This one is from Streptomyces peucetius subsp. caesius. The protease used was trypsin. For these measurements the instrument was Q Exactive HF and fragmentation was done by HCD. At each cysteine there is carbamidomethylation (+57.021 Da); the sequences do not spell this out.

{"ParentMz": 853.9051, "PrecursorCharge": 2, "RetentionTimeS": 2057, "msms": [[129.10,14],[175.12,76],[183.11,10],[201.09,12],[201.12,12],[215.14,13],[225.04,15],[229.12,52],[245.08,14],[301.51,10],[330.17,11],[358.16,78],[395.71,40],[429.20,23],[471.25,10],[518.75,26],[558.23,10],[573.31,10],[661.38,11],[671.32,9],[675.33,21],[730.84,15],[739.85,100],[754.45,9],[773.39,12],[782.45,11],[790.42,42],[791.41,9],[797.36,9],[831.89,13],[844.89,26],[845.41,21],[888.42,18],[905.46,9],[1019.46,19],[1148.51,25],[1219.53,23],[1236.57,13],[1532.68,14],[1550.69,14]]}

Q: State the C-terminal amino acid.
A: Arginine (R)

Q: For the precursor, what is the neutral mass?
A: Applying (m/z − 1.00728) × 2 yields 1705.796 Da.

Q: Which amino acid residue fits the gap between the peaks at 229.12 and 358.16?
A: The gap amounts to 129.04; the matching residue is glutamate (E) at residue mass 129.04.

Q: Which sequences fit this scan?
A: LDEIAEMDEASATRR
Probability: 99%

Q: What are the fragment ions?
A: 739.85 -> y13(2+), 358.16 -> b3, 175.12 -> y1, 229.12 -> b2, 790.42 -> y7, 395.71 -> y7(2+), 844.89 -> parent-18(2+), 518.75 -> y9(2+), 1148.51 -> y10-17, 429.20 -> int. DEIA, 1219.53 -> y11-17, 675.33 -> y12(2+), 1019.46 -> y9-17, 888.42 -> y8-17, 730.84 -> y13-18(2+), 245.08 -> int. DE, 1532.68 -> b14, 1236.57 -> y11, 773.39 -> y7-17, 201.12 -> a2, 201.09 -> int. AE, 661.38 -> y6, 330.17 -> a3, 471.25 -> b4, 573.31 -> y5-17, 797.36 -> y14(2+), 671.32 -> b6, 905.46 -> y8

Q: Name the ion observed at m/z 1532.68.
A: The signal at m/z 1532.68 is annotated b14: the first 14 residues (LDEIAEMDEASATR), charge 1+.

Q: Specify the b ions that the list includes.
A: b2, b3, b4, b6 and b14.